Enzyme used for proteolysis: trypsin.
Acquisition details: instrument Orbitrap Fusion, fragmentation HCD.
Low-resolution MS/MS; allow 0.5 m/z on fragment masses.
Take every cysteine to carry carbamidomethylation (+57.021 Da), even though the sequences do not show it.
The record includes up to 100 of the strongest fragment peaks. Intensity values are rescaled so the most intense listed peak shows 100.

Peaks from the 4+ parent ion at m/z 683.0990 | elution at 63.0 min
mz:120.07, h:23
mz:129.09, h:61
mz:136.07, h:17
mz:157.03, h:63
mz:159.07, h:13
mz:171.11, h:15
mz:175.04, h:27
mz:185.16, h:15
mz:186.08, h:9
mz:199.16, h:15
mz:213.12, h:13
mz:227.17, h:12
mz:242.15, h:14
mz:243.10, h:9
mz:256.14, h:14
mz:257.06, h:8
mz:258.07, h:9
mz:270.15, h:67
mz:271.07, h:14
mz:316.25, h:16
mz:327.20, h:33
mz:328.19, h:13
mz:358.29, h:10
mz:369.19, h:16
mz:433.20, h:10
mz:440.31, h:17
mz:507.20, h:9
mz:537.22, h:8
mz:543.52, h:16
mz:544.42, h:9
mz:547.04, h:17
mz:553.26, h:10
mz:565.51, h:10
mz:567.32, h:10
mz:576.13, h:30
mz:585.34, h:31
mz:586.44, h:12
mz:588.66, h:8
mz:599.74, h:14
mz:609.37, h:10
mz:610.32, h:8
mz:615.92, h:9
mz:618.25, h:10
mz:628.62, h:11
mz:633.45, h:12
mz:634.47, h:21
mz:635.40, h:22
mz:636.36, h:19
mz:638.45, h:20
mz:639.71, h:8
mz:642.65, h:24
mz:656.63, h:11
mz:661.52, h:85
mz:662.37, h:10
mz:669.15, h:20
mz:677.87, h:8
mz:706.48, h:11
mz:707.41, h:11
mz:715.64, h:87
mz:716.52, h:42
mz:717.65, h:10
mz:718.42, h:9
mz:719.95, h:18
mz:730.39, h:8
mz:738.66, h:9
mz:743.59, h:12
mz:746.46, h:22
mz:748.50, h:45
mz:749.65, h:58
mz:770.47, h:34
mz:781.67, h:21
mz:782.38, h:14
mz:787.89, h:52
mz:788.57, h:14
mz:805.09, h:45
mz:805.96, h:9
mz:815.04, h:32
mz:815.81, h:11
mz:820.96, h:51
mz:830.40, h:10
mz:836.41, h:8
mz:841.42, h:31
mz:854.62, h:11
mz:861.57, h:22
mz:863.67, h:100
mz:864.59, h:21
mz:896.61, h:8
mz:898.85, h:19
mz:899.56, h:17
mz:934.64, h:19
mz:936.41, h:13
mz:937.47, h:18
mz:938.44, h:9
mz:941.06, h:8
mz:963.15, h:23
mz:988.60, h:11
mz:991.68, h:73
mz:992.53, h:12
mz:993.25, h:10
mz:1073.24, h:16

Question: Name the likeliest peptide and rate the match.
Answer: (+43.01)-IIVDTYGGAAPHGGGAFSGKDPTKVDR
Confidence: probable

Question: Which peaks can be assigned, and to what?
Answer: [(120.07, "imm F"), (129.09, "a1"), (136.07, "imm Y"), (157.03, "b1"), (175.04, "y1"), (242.15, "a2"), (270.15, "b2"), (369.19, "b3"), (567.32, "b5-H2O"), (585.34, "b5"), (586.44, "b5 13C"), (618.25, "y5"), (661.52, "y21(3+)"), (715.64, "y6 or y22(3+)"), (730.39, "b6-H2O"), (746.46, "y15(2+)"), (748.50, "b6"), (749.65, "y23(3+)"), (787.89, "y24(3+)"), (815.04, "y16(2+)"), (820.96, "y25(3+)"), (830.40, "y7"), (863.67, "y17(2+)"), (898.85, "y18(2+)"), (934.64, "y19(2+)"), (963.15, "y20(2+)"), (991.68, "y21(2+)"), (1073.24, "y22(2+)")]